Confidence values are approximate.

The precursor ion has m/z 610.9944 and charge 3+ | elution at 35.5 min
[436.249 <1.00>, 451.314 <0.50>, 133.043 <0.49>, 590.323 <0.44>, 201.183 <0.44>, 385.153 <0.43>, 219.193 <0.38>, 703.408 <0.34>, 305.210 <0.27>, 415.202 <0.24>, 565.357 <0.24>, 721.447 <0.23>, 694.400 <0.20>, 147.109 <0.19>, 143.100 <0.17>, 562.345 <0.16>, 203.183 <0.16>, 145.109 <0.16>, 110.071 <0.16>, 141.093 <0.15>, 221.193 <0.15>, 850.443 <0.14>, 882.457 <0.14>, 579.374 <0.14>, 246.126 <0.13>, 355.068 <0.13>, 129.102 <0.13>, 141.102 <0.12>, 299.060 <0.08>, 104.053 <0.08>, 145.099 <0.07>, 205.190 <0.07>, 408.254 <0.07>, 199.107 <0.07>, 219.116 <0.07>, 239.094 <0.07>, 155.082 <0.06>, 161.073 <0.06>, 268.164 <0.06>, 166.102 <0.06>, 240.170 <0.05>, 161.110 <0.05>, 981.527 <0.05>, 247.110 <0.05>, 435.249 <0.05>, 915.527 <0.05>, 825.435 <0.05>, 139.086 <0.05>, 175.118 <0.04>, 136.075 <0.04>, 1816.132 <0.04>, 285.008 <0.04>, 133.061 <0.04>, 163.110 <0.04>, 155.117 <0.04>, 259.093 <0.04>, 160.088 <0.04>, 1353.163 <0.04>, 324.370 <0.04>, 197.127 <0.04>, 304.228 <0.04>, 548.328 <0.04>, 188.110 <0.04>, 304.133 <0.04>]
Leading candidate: (itraq8)-MPGIM(ox)VGMDQK(itraq8) (prob. 0.99)
PTMs: an iTRAQ 8-plex tag on the N-terminus, oxidation on M5 and an iTRAQ 8-plex tag on K11
Molecular formula: C64[13C]14H135N19[15N]2O22S3
Matched intensity: 40%
Neutral mass: 1829.961 Da
Fragment matches: 451.314 -> y1, 579.374 -> y2, 694.400 -> y3, 825.435 -> y4, 882.457 -> y5, 981.527 -> y6, 436.249 -> b1, 590.323 -> b3, 703.408 -> b4, 850.443 -> b5, 562.345 -> y2-NH3, 408.254 -> a1, 268.164 -> internal PGI, 304.133 -> internal M(ox)VG, 104.053 -> imm. M, 305.210 -> whole tag

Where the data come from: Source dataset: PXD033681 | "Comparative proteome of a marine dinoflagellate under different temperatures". This one is from Prorocentrum donghaiense. Experimental condition: material: cells; medium: K medium in filtered seawater (30 psu); itraq mix: 19, 22, 25 and 28 °C, two biological replicates each. The protease used was trypsin. Tandem mass spectra were obtained on Q Exactive by means of HCD fragmentation.